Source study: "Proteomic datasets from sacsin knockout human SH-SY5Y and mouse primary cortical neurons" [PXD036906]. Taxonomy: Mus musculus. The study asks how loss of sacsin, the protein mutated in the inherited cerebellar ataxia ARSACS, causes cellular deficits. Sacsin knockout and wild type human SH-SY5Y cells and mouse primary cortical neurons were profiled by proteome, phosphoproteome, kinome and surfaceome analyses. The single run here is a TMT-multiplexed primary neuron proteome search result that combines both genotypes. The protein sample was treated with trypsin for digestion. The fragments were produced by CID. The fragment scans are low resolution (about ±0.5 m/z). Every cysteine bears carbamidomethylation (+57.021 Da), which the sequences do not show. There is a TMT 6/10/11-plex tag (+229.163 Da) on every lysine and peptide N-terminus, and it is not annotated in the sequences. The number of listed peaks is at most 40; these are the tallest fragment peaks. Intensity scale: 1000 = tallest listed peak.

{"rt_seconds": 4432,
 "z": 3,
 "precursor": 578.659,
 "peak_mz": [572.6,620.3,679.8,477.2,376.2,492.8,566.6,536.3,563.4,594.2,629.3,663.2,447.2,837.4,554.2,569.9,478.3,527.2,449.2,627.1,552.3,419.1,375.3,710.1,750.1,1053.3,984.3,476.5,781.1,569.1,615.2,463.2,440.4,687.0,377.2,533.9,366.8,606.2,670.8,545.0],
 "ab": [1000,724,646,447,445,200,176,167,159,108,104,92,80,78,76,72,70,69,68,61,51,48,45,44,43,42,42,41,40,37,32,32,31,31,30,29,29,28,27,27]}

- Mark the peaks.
  y1 376.2, y2 477.2, y3 663.2, y4 750.1, y5^2 449.2, y7^2 554.2, b4 627.1, b6 837.4, b6^2 419.1, b7 984.3, b7^2 492.8, b8^2 536.3, b9^2 629.3, b10^2 679.8, b9-H2O^2 620.3, prec-H2O^3 572.6, y1 iso1 377.2, y2 iso1 478.3

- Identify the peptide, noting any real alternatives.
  {"GNPEPIFSWTK": "confident, 99%"}

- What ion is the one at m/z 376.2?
  The annotation at m/z 376.2 is y1, which stands for the last residue (K), charge 1+.

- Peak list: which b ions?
  b4, b6, b7, b8, b9 and b10.

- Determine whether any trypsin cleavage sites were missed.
  No missed sites.

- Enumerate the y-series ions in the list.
  y1, y2, y3, y4, y5 and y7.